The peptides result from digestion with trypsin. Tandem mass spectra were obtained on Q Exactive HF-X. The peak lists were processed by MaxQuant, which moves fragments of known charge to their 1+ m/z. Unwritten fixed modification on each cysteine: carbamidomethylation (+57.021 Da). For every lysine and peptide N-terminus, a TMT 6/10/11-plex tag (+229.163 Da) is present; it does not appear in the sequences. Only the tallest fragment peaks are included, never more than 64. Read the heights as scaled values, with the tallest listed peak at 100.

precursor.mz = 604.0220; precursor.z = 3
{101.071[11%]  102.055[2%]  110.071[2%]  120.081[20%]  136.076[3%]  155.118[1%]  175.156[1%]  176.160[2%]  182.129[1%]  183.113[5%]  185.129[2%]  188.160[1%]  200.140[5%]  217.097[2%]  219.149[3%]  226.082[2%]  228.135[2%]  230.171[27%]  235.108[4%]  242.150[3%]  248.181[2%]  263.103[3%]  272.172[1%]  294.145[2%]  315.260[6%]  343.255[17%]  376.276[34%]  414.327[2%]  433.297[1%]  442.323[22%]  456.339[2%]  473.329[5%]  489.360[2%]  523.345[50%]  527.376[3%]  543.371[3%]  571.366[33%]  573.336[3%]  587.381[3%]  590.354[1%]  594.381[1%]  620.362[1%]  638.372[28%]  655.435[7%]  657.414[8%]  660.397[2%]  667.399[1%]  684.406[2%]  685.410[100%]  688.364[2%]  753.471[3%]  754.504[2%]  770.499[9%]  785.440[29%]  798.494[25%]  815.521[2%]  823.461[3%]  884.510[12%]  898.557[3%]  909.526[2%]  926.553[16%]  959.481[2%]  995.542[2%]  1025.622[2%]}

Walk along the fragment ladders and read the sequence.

The precursor sits at m/z 604.0220 with charge 3+, so the neutral mass is 1809.044 Da.

From a start of water plus a proton (19.018), the y ions read from the C-terminal end:
y1 376.276: +357.258 = K(+229.16)
y2 523.345: +147.069 = F
y3 638.372: +115.027 = D
y4 785.440: +147.068 = F
y5 884.510: +99.070 = V
How far from the last y ion to MH+? 925.54 = a stretch that the mass alone does not identify

With a proton (1.007) as the starting point, the b ladder from the N-terminus reads:
b1 343.255: +342.248 = L/I with the terminal +229.16
b2 442.323: +99.068 = V
b3 571.366: +129.043 = E
b4 685.410: +114.044 = N
b5 798.494: +113.084 = L/I
b6 926.553: +128.059 = Q
b7 1025.622: +99.069 = V

Assigned peptide IVENIQVFDFK, theoretical mass 1809.044 Da. Caveat: nothing in these steps tells L from I.

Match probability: 99%
Ions assigned: 376.276: y1 +K | 523.345: y2 +F | 638.372: y3 +D | 785.440: y4 +F | 884.510: y5 +V | 343.255: b1 +I | 442.323: b2 +V | 571.366: b3 +E | 685.410: b4 +N | 798.494: b5 +I | 926.553: b6 +Q | 1025.622: b7 +V | 620.362: y3-H2O | 995.542: y6-NH3 | 667.399: b4-H2O | 909.526: b6-NH3 | 315.260: a1 | 414.327: a2 | 543.371: a3 | 657.414: a4 | 770.499: a5 | 898.557: a6 | 200.140: int NI-CO | 228.135: int NI | 235.108: int FD-CO | 242.150: int IQ | 263.103: int FD | 101.071: Imm-Q | 102.055: Imm-E | 120.081: Imm-F | 230.171: tag ion